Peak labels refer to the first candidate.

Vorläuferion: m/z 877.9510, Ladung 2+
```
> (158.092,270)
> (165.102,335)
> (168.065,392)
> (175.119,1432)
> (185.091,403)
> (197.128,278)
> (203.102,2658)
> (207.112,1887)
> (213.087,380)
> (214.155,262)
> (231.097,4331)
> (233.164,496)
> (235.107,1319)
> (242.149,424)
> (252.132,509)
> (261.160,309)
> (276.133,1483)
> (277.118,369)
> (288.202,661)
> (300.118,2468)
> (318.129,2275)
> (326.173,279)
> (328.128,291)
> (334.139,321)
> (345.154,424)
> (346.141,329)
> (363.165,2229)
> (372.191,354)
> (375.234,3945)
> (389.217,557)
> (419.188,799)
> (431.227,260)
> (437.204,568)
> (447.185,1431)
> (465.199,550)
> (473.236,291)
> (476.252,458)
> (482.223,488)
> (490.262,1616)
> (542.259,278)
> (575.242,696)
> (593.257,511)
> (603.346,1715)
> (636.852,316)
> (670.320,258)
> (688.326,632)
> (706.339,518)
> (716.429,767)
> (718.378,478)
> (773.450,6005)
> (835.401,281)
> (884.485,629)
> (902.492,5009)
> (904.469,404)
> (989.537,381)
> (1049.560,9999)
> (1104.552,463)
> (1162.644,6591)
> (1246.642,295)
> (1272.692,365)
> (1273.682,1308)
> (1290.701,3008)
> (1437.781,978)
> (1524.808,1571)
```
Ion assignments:
- 175.12: y1 +R
- 288.20: y2 +L
- 375.23: y3 +S
- 490.26: y4 +D
- 603.35: y5 +L
- 716.43: y6 +L
- 773.45: y7 +G
- 902.49: y8 +E
- 1049.56: y9 +F
- 1162.64: y10 +L
- 1290.70: y11 +Q
- 1437.78: y12 +F
- 1524.81: y13 +S
- 231.10: b2 +TE
- 318.13: b3 +S
- 465.20: b4 +F
- 593.26: b5 +Q
- 706.34: b6 +L
- 158.09: y1-NH3
- 473.24: y4-NH3
- 884.49: y8-H2O
- 1272.69: y11-H2O
- 1273.68: y11-NH3
- 636.85: y11-H2O 2+
- 213.09: b2-H2O
- 300.12: b3-H2O
- 447.19: b4-H2O
- 575.24: b5-H2O
- 688.33: b6-H2O
- 835.40: b7-H2O
- 203.10: a2
- 437.20: a4
- 207.11: int. SF-CO
- 214.16: int. QL-CO
- 233.16: int. LF-CO
- 235.11: int. SF
- 242.15: int. QL
- 261.16: int. LF
- 276.13: int. FQ
- 277.12: int. FE
- 334.14: int. FEG
- 345.15: int. SFQ-H2O
- 363.17: int. SFQ
- 389.22: int. FQL
- 476.25: int. SFQL
Peptide call: TESFQLFEGLLDSLR
Estimated confidence: 99%
PTMs: none
Elemental formula: C79H123N19O26
Calculated monoisotopic mass: 1753.8887 Da
Mass error: -0.7 ppm
Explained intensity: 91%
Cleavages seen: 13 of 14
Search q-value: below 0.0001
Source protein: Protein translocase subunit SecA 1 (secA1, Q5LWK0)
Taxon: Ruegeria pomeroyi
Precursor neutral mass: 1753.887 Da
Stretches of unproven order: T1-E2

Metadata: Species in the dataset: Alteromonas macleodii and Ruegeria pomeroyi DSS-3. Digest: trypsin. Data acquired on Orbitrap Fusion.